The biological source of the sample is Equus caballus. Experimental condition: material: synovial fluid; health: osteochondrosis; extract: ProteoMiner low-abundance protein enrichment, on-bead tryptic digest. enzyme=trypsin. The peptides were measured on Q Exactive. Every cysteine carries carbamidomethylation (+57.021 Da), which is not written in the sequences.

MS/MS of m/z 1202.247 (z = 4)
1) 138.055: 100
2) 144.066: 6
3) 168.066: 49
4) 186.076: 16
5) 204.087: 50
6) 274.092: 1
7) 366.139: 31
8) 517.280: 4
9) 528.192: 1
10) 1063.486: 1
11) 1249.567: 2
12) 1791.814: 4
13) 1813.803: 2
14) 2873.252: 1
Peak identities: no assignments
Sequence: none found